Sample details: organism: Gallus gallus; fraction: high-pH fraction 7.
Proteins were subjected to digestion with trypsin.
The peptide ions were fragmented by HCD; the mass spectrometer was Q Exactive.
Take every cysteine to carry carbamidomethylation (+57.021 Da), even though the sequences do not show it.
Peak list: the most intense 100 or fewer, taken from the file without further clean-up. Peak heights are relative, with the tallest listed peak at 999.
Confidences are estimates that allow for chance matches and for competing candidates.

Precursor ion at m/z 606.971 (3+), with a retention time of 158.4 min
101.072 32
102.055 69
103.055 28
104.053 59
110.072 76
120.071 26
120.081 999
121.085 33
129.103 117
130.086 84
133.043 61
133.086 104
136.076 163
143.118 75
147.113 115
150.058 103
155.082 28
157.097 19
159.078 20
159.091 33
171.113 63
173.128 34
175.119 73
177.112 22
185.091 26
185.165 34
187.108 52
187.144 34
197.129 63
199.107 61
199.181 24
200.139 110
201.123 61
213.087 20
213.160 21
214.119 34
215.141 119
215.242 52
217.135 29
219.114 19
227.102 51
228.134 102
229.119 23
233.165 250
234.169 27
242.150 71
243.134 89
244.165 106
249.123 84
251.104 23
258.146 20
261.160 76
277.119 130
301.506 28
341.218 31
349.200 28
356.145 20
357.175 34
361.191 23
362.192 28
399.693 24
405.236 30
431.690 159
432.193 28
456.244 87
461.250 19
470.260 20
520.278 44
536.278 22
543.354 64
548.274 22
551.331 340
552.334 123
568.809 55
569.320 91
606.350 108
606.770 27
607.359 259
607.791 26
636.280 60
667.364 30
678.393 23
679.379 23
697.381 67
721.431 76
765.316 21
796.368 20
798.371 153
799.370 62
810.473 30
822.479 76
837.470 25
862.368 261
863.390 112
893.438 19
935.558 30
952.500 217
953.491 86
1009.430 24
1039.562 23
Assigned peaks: 147.113 -> y1+ +K; 636.280 -> y6+; 765.316 -> y7+ +E; 862.368 -> y8+ +P; 431.690 -> y8++; 1009.430 -> y9+ +F; 228.134 -> b2+ +NL; 357.175 -> b3+ +E; 456.244 -> b4+ +V; 569.320 -> b5+ +I; 697.381 -> b6+ +Q; 810.473 -> b7+ +L; 129.103 -> y1-H2O+; 130.086 -> y1-NH3+; 187.108 -> y2-NH3+; 798.371 -> y8-CH4SO+; 679.379 -> b6-H2O+; 200.139 -> a2+; 341.218 -> internal VIQ; 470.260 -> internal EVIQ; 101.072 -> imm(Q); 102.055 -> imm(E); 104.053 -> imm(M); 120.081 -> imm(F); 121.085 -> imm(F) isotope; 432.193 -> y8++ isotope; 799.370 -> y8-CH4SO+ isotope
Potential peptides:
#1 NLEVIQLFPENGNM[+15.9949]GK, 0.99
Modifications: oxidation on M14; Intensity explained: 39%; Backbone bonds with an ion: 10 of 15; Observed mass: 1817.891 Da